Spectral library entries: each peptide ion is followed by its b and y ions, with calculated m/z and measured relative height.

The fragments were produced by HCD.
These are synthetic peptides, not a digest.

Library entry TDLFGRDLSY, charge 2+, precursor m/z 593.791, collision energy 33
857.4152: I = 100 [y(7)], 182.0812: I = 73 [y(1)], 710.3468: I = 69 [y(6)], 217.0819: I = 50 [b(2)], 970.4993: I = 44 [y(8)]
269.1132: I = 20 [y(2)], 805.3839: I = 19 [b(7)], 330.1660: I = 18 [b(3)], 918.4680: I = 14 [b(8)], 1005.5000: I = 14 [b(9)]
1085.5262: I = 11 [y(9)], 653.3253: I = 5 [y(5)], 690.3569: I = 5 [b(6)], 403.1956: I = 3 [b(7)²⁺]

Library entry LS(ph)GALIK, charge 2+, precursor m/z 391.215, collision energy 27
668.3379: I = 100 [y(6)], 501.3395: I = 97 [y(5)], 147.1128: I = 92 [y(1)], 281.0897: I = 45 [b(2)], 251.1734: I = 7 [y(5)²⁺]
522.2324: I = 3 [b(5)], 260.1969: I = 2 [y(2)], 334.6726: I = 1 [y(6)²⁺]

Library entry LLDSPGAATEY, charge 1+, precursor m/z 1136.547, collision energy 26
708.3199: I = 100 [y(7)], 725.3828: I = 32 [b(8)], 654.3457: I = 21 [b(7)], 955.4731: I = 20 [b(10)], 795.3519: I = 17 [y(8)]
826.4305: I = 17 [b(9)], 429.2344: I = 4 [b(4)], 583.3086: I = 4 [b(6)], 910.3788: I = 4 [y(9)], 526.2871: I = 3 [b(5)]
483.2086: I = 2 [y(4)], 227.1754: I = 1 [b(2)], 342.2024: I = 1 [b(3)], 412.1714: I = 1 [y(3)]

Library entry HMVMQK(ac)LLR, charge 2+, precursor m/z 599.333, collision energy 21
929.5601: I = 100 [y(7)], 269.1067: I = 75 [b(2)], 1060.6006: I = 33 [y(8)], 830.4917: I = 31 [y(6)], 368.1751: I = 20 [b(3)]
175.1190: I = 9 [y(1)], 699.4512: I = 9 [y(5)], 530.8039: I = 7 [y(8)²⁺], 1023.5478: I = 7 [b(8)], 499.2156: I = 5 [b(4)]
288.2030: I = 4 [y(2)], 401.2871: I = 4 [y(3)], 571.3926: I = 4 [y(4)], 627.2742: I = 4 [b(5)], 910.4637: I = 4 [b(7)]
797.3797: I = 2 [b(6)], 415.7495: I = 1 [y(6)²⁺]

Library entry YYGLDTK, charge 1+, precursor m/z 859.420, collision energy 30
533.2930: I = 100 [y(5)], 363.1874: I = 66 [y(3)], 612.2664: I = 59 [b(5)], 248.1605: I = 49 [y(2)], 384.1554: I = 47 [b(3)]
327.1339: I = 32 [b(2)], 696.3563: I = 27 [y(6)], 713.3141: I = 19 [b(6)], 476.2715: I = 18 [y(4)]

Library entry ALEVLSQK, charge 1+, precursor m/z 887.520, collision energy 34
314.1711: I = 100 [b(3)], 413.2395: I = 64 [b(4)], 362.2034: I = 62 [y(3)], 475.2875: I = 43 [y(4)], 185.1284: I = 41 [b(2)]
574.3559: I = 21 [y(5)], 275.1714: I = 15 [y(2)], 526.3235: I = 14 [b(5)], 147.1128: I = 9 [y(1)], 703.3985: I = 8 [y(6)]
613.3555: I = 7 [b(6)], 741.4141: I = 3 [b(7)], 816.4825: I = 2 [y(7)]

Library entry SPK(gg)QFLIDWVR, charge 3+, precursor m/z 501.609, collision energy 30
575.2936: I = 100 [y(4)], 688.3777: I = 92 [y(5)], 460.2667: I = 41 [y(3)], 702.3569: I = 32 [b(5)], 815.4410: I = 29 [b(6)]
175.1190: I = 13 [y(1)], 801.4617: I = 13 [y(6)], 274.1874: I = 8 [y(2)], 555.2885: I = 8 [b(4)], 408.2242: I = 6 [b(6)²⁺]
427.2299: I = 6 [b(3)], 351.6821: I = 5 [b(5)²⁺], 615.3193: I = 3 [b(9)²⁺], 948.5302: I = 3 [y(7)], 185.0921: I = 2 [b(2)]

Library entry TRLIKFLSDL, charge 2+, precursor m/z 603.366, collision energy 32
537.8190: I = 100 [b(9)²⁺], 612.4191: I = 93 [b(5)], 872.5717: I = 61 [b(7)], 484.3242: I = 47 [b(4)], 759.4875: I = 45 [b(6)]
371.2401: I = 39 [b(3)], 436.7895: I = 37 [b(7)²⁺], 247.1288: I = 28 [y(2)], 334.1609: I = 28 [y(3)], 132.1019: I = 24 [y(1)]
380.2474: I = 24 [b(6)²⁺], 258.1561: I = 15 [b(2)]

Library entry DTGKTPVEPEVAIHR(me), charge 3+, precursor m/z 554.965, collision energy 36
510.3147: I = 100 [y(4)], 835.4785: I = 92 [y(7)], 609.3831: I = 88 [y(5)], 418.2429: I = 43 [y(7)²⁺], 738.4257: I = 43 [y(6)]
189.1346: I = 40 [y(1)], 439.2776: I = 39 [y(3)], 503.2460: I = 33 [b(5)], 828.4098: I = 27 [b(8)], 699.3672: I = 23 [b(7)]
326.1935: I = 15 [y(2)], 217.0819: I = 14 [b(2)], 402.1983: I = 14 [b(4)], 600.2988: I = 13 [b(6)], 300.6530: I = 10 [b(6)²⁺]
964.5211: I = 10 [y(8)], 1054.5051: I = 9 [b(10)], 305.1952: I = 8 [y(5)²⁺], 255.6610: I = 7 [y(4)²⁺], 1160.6422: I = 6 [y(10)]
220.1424: I = 3 [y(3)²⁺], 580.8248: I = 3 [y(10)²⁺], 163.6004: I = 2 [y(2)²⁺], 631.3486: I = 2 [y(11)²⁺]

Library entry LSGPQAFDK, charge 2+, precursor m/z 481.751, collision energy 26
762.3781: I = 100 [y(7)], 849.4101: I = 96 [y(8)], 381.6927: I = 38 [y(7)²⁺], 201.1234: I = 36 [b(2)], 353.1819: I = 26 [y(6)²⁺]
705.3566: I = 22 [y(6)], 425.2087: I = 16 [y(8)²⁺], 480.2453: I = 15 [y(4)], 409.2082: I = 10 [y(3)], 608.3038: I = 7 [y(5)]
147.1128: I = 6 [y(1)], 262.1397: I = 6 [y(2)], 258.1448: I = 1 [b(3)], 816.3887: I = 1 [b(8)]

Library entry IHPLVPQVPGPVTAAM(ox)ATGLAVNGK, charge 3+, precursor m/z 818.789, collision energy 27
785.9165: I = 100 [y(17)²⁺], 884.5353: I = 73 [b(8)], 560.3555: I = 52 [b(5)], 759.4359: I = 27 [y(8)], 251.1503: I = 26 [b(2)]
830.4730: I = 24 [y(9)], 318.1772: I = 23 [y(3)], 1048.5455: I = 21 [y(11)], 658.3882: I = 20 [y(7)], 977.5084: I = 20 [y(10)]
785.4669: I = 19 [b(7)], 488.2827: I = 15 [y(5)], 739.4299: I = 13 [b(15)²⁺], 1220.6304: I = 13 [y(13)], 417.2456: I = 11 [y(4)]
948.0064: I = 11 [y(20)²⁺], 1119.5826: I = 11 [y(12)], 1570.8258: I = 11 [y(17)], 708.8794: I = 9 [y(15)²⁺], 204.1343: I = 8 [y(2)]
703.9114: I = 8 [b(14)²⁺], 812.9476: I = 8 [b(16)²⁺], 1038.6095: I = 8 [b(10)], 1234.7307: I = 8 [b(12)], 461.2871: I = 7 [b(4)]
393.2371: I = 6 [b(7)²⁺], 610.8188: I = 6 [y(13)²⁺], 835.4507: I = 6 [y(18)²⁺], 848.4662: I = 6 [b(17)²⁺], 489.2579: I = 5 [y(10)²⁺]
524.7764: I = 5 [y(11)²⁺], 617.8690: I = 5 [b(12)²⁺], 668.3928: I = 5 [b(13)²⁺], 1102.6090: I = 5 [y(23)²⁺], 601.3668: I = 4 [y(6)]
927.5007: I = 4 [b(19)²⁺], 442.7713: I = 3 [b(8)²⁺], 568.3348: I = 3 [b(11)²⁺], 899.4800: I = 3 [y(19)²⁺], 984.0428: I = 3 [b(20)²⁺]
1019.5613: I = 3 [b(21)²⁺], 1154.6277: I = 3 [b(24)²⁺], 1406.8154: I = 3 [b(14)], 1473.7729: I = 3 [y(16)], 147.1128: I = 2 [y(1)]
657.4083: I = 2 [b(6)], 737.3901: I = 2 [y(16)²⁺], 898.9900: I = 2 [b(18)²⁺], 1335.7783: I = 2 [b(13)], 1416.7516: I = 2 [y(15)]
1477.8525: I = 2 [b(15)], 348.2030: I = 1 [b(3)], 997.5406: I = 1 [y(21)²⁺], 1054.0826: I = 1 [y(22)²⁺], 1319.6987: I = 1 [y(14)]

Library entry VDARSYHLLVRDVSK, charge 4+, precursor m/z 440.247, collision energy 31
553.6373: I = 100 [y(14)³⁺], 515.2950: I = 39 [y(13)³⁺], 465.2926: I = 25 [y(8)²⁺], 147.1128: I = 24 [y(1)], 415.2012: I = 15 [b(7)²⁺]
408.7505: I = 13 [y(7)²⁺], 816.4938: I = 12 [y(7)], 533.8220: I = 10 [y(9)²⁺], 234.1448: I = 9 [y(2)], 475.9247: I = 9 [b(12)³⁺]
692.3362: I = 9 [b(6)], 356.2171: I = 8 [y(9)³⁺], 703.4097: I = 8 [y(6)], 215.1026: I = 7 [b(2)], 333.2133: I = 7 [y(3)]
713.3835: I = 7 [b(12)²⁺], 929.5778: I = 6 [y(8)], 471.7432: I = 4 [b(8)²⁺], 528.2853: I = 4 [b(9)²⁺], 537.9583: I = 4 [b(14)³⁺]
604.3413: I = 4 [y(5)], 437.5825: I = 3 [b(11)³⁺], 508.9476: I = 3 [b(13)³⁺], 655.8701: I = 3 [b(11)²⁺], 658.8697: I = 3 [y(11)²⁺]
829.3951: I = 3 [b(7)], 352.2085: I = 2 [y(6)²⁺], 439.5822: I = 2 [y(11)³⁺], 448.2402: I = 2 [y(4)], 529.2729: I = 2 [b(5)]
491.6159: I = 1 [y(12)³⁺]